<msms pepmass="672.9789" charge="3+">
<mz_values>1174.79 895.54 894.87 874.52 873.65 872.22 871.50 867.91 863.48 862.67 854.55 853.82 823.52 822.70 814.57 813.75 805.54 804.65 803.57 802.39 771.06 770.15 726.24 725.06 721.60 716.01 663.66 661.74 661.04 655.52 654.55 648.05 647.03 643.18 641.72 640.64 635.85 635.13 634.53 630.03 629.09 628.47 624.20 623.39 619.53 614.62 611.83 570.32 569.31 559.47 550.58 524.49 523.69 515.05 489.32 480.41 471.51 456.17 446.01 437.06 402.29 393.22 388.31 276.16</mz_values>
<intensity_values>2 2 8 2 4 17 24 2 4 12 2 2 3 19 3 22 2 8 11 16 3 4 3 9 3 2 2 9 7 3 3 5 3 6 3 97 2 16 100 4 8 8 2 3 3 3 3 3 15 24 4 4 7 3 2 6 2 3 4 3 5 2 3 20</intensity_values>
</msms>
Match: NANRIPHSSS(+79.97)APNLSDTR
Chance of being right: 80%
Next best: NANRIPHSS(+79.97)SAPNLSDTR [10%]; NANRIPHS(+79.97)SSAPNLSDTR [5%]
Neutral mass: 2015.915 Da
Ions assigned (best match):
  276.16 y2
  456.17 b4
  523.69 b10-H3PO4^2
  559.47 b11-H3PO4^2
  569.31 b5
  570.32 b5 M+1
  635.13 y17^3
  640.64 parent-H3PO4^3
  721.60 b14-H3PO4^2
  725.06 y13^2
  802.39 y7
  813.75 b15^2
  822.70 b16-H3PO4^2
  871.50 b16^2

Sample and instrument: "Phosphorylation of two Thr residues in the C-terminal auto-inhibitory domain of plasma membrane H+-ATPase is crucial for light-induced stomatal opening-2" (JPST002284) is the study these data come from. organism=Arabidopsis thaliana. Sample conditions: material: guard cell protoplasts; extract: phosphopeptide enrichment (HAMMOC titania). The proteins underwent trypsin digestion. Instrument | LTQ Orbitrap. Fragment masses are of low resolution, good to about 0.5 m/z.